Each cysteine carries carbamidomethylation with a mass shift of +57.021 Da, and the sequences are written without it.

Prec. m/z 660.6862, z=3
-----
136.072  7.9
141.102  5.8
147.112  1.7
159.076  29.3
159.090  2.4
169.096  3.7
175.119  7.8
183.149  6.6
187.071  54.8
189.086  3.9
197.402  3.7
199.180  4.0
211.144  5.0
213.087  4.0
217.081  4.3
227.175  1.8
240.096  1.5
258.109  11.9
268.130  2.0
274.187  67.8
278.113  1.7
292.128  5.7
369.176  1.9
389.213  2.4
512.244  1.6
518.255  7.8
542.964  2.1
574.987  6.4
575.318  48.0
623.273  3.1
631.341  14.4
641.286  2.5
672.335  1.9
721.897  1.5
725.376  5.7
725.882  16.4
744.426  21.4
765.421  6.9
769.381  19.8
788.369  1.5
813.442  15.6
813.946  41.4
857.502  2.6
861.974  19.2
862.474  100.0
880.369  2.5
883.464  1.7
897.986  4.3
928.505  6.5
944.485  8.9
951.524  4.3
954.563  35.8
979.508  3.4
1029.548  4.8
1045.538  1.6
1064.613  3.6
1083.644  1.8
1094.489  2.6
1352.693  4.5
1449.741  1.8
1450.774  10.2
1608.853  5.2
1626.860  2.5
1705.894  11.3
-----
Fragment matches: 175.12 = y1, 274.19 = y2, 389.21 = y3, 518.26 = y4, 631.34 = y5, 744.43 = y6, 857.50 = y7, 954.56 = y8, 813.44 = y15(2+), 861.97 = y16(2+), 574.99 = y16(3+), 187.07 = b2, 258.11 = b3, 1608.85 = y15-NH3, 240.10 = b3-H2O, 159.08 = a2, 141.10 = internal AP-CO, 169.10 = internal AP, 183.15 = internal PI-CO, 199.18 = internal IL-CO, 211.14 = internal PI, 227.18 = internal IL, 369.18 = internal PPSS
Top hit: DAAPPSSNGTKPILIEDVR (confident)
Chemical formula: C85H142N24O30 | Calculated mass: 1979.0324 Da | Precursor error: +2.2 ppm | Protein match: Uncharacterized protein (SMACR_12071, A0A8S8ZY69) | Neutral mass: 1979.037 Da | Stretches of unproven order: D1-A2, P5-K11

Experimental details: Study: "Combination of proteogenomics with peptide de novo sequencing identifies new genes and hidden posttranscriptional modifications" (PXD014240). Sample: Sordaria macrospora. Experimental condition: strain: R19027 (wild type); genotype: wild type; genome: PRJNA391581; material: mycelium; time: 7 days; medium: BMM liquid medium; method: trypsin digestion, pH 8. Digestion protease: trypsin.